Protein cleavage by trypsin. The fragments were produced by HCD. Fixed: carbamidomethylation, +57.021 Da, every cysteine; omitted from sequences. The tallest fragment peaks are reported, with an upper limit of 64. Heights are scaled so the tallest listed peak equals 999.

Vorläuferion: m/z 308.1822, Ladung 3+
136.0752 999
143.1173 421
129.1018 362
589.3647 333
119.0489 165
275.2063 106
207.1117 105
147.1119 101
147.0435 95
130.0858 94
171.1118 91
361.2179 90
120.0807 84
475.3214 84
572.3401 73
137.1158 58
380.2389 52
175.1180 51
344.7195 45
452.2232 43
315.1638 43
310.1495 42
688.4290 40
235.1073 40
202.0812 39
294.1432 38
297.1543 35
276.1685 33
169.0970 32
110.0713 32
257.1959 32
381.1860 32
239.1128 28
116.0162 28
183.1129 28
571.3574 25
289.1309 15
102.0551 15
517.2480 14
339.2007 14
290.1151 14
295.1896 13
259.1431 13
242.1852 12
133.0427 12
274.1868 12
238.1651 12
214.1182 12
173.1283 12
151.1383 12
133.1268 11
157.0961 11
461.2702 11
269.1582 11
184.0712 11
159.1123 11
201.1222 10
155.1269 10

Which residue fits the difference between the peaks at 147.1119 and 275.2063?
Measured gap 128.0944 versus residue mass 128.0950: a match to lysine (K).

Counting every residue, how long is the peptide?
Residues: 8.

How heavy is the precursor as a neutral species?
921.525 Da, which is the difference m/z − 1.00728 multiplied by 3.

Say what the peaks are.
147.1119 -> y1 +K | 275.2063 -> y2 +K | 475.3214 -> y4 +SI | 238.1651 -> y4^2 | 589.3647 -> y5 +N | 295.1896 -> y5^2 | 688.4290 -> y6 +V | 344.7195 -> y6^2 | 380.2389 -> y7^2 +A | 235.1073 -> b2 +YA | 129.1018 -> y1-18 | 130.0858 -> y1-17 | 257.1959 -> y2-18 | 571.3574 -> y5-18 | 572.3401 -> y5-17 | 207.1117 -> a2 | 143.1173 -> internal AV-28 | 171.1118 -> internal AV | 173.1283 -> internal SI-28 | 183.1129 -> internal SI-18 | 184.0712 -> internal NS-18 | 201.1222 -> internal SI | 202.0812 -> internal NS | 214.1182 -> internal VN | 242.1852 -> internal IK | 297.1543 -> internal NSI-18 | 315.1638 -> internal NSI | 136.0752 -> immonium Y

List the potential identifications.
  YAVNSIKK (confidence 0.99)